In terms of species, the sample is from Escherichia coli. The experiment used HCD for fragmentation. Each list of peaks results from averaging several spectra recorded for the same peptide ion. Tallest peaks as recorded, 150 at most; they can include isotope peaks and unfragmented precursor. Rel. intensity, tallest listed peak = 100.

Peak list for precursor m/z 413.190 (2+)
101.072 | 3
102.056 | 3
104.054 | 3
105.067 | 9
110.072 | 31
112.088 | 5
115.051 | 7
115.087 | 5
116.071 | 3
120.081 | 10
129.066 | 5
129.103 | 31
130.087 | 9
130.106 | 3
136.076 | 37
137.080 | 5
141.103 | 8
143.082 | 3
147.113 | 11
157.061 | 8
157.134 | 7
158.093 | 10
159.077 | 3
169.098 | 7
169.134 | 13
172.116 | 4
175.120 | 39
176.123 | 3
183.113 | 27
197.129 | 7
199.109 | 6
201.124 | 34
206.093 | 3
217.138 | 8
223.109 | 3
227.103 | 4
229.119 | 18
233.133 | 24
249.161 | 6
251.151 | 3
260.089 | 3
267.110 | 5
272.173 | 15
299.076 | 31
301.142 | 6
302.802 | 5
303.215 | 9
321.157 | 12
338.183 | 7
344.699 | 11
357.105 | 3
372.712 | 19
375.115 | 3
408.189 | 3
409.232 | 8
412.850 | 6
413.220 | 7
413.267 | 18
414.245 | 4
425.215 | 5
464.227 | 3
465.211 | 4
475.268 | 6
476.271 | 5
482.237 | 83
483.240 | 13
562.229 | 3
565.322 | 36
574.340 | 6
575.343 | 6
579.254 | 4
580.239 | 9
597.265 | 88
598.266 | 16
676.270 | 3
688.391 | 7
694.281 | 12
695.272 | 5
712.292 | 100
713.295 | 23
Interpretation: LDDGSYR
Confidence: very high, 99%
Formula: C34H52N10O14 | Calculated mass: 824.3664 Da
Labelled peaks: 175.120 y1, 338.183 y2, 425.215 y3, 482.237 y4, 597.265 y5, 712.292 y6, 229.119 b2, 158.093 y1-17, 321.157 y2-17, 408.189 y3-17, 464.227 y4-18, 465.211 y4-17, 579.254 y5-18, 580.239 y5-17, 694.281 y6-18, 695.272 y6-17, 201.124 a2, 260.089 DGS internal, 375.115 DDGS internal, 112.088 imm(R-17), 136.076 imm(Y), 137.080 imm(Y) M+1, 176.123 y1 M+1, 483.240 y4 M+1, 598.266 y5 M+1, 713.295 y6 M+1